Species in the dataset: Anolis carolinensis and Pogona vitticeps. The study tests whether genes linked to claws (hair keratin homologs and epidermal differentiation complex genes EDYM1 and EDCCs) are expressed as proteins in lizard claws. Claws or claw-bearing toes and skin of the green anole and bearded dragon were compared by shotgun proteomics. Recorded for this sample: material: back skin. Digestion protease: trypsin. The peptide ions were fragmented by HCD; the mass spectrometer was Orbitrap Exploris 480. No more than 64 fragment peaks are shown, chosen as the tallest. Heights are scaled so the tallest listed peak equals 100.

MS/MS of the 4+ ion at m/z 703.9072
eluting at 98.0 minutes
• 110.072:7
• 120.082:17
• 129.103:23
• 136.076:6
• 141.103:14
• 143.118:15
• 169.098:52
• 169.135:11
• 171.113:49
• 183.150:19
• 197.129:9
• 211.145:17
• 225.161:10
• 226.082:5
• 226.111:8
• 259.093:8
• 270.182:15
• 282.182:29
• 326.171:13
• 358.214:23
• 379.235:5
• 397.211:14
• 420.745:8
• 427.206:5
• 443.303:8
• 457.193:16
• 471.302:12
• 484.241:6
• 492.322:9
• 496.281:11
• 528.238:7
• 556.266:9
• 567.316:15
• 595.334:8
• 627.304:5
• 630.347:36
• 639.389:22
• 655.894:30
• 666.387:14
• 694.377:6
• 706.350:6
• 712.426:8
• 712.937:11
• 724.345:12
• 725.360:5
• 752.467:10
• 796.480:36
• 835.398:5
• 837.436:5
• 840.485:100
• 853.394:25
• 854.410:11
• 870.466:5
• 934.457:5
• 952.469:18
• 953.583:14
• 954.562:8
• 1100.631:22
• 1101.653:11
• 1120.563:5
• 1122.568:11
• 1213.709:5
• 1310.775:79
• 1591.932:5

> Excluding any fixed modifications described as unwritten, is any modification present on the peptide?
No, there is none to report.

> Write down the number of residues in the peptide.
Number of residues: 26.

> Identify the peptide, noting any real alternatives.
VAVPVEAPTEEVPALPIFIPLPEEKK
Estimated probability: 0.90

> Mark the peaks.
y5 (630.347), y7 (840.485), y7++ (420.745), y8 (953.583), y9 (1100.631), y10 (1213.709), y11 (1310.775), y11++ (655.894), y12++ (712.426), y14 (1591.932), y14++ (796.480), b2 (171.113), b3 (270.182), b6 (595.334), b7 (666.387), b11 (1122.568), y1-H2O (129.103), a2 (143.118), int AP-CO (141.103), int AP (169.098), int VP-CO (169.135), int LP-CO (183.150), int VP (197.129), int LP (211.145), int EE (259.093), int PAL (282.182), int PVE (326.171), int PIF (358.214), int PALP (379.235), int PVEA (397.211), int PTEE (457.193), int PEEK (484.241), int PALPI (492.322), int PTEEV (556.266), int PALPIF (639.389), int PLPEEK (694.377), imm(F) (120.082)

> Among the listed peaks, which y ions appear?
y5, y7, y8, y9, y10, y11, y12 and y14.

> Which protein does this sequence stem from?
Titin (TTN, A0ABM5EUM0, Pogona vitticeps), residues 10135 to 10160.